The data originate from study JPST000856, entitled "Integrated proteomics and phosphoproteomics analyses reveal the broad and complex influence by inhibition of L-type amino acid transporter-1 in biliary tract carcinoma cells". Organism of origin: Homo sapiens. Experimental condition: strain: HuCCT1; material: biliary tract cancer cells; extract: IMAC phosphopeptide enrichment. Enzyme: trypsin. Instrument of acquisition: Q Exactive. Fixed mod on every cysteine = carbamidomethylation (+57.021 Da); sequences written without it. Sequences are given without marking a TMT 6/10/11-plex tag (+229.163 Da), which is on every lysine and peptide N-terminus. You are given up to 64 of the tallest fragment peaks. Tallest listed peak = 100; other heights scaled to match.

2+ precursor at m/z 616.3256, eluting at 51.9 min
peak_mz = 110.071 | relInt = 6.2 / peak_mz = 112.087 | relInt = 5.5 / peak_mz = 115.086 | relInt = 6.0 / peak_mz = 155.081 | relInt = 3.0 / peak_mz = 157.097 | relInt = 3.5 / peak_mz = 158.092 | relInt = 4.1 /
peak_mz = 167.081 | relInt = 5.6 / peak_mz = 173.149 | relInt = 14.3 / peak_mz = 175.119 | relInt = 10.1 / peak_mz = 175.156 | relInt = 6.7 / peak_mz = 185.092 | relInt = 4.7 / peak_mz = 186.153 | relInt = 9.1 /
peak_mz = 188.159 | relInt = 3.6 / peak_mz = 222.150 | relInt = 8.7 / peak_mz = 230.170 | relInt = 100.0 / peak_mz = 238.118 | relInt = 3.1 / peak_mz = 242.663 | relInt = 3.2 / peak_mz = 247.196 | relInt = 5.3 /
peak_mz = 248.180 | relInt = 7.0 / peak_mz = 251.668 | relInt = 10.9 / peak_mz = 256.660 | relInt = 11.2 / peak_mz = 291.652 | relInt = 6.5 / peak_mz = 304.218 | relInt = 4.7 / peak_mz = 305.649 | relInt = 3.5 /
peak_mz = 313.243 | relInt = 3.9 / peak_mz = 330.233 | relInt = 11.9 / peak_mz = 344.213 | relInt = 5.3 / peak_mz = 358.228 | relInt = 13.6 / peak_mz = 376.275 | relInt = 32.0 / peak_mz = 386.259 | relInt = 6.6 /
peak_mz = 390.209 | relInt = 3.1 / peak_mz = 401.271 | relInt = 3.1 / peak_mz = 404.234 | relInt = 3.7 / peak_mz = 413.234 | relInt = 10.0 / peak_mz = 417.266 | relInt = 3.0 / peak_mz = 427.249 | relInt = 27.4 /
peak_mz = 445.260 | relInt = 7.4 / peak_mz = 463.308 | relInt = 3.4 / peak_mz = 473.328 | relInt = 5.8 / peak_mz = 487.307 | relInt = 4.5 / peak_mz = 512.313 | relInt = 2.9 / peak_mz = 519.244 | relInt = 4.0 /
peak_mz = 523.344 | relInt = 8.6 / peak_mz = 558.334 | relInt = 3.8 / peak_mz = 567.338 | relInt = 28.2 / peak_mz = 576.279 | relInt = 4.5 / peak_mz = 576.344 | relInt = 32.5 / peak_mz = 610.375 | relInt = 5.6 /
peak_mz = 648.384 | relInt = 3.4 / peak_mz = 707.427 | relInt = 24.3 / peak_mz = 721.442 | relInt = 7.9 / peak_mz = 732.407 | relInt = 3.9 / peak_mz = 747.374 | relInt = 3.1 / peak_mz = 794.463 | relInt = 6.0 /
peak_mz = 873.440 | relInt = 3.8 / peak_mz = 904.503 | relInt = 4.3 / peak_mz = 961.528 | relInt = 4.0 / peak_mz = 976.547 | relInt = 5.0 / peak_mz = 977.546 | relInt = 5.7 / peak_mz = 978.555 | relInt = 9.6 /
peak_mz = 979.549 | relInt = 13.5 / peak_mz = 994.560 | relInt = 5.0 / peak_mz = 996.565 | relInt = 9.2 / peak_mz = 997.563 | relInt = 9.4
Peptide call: EPSLGEQSR
Confidence: 0.90
Could also be: none in contention
Modified residues: only the fixed ones; Formula: C48[13C]4H87N14[15N]O19; Calculated monoisotopic mass: 1230.6407 Da; Mass error: -3.3 ppm; Backbone bonds with an ion: 3 of 8; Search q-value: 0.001; Source protein: Microtubule cross-linking factor 1 (MTCL1, Q9Y4B5); Location: 318-326; Species: Homo sapiens; Precursor neutral mass: 1230.637 Da
Ions assigned: {"Imm-R-NH3": 112.087, "y1-NH3+": 158.092, "y1+": 175.119, "tag ion": 230.170, "y3+": 390.209, "y8+": 873.440}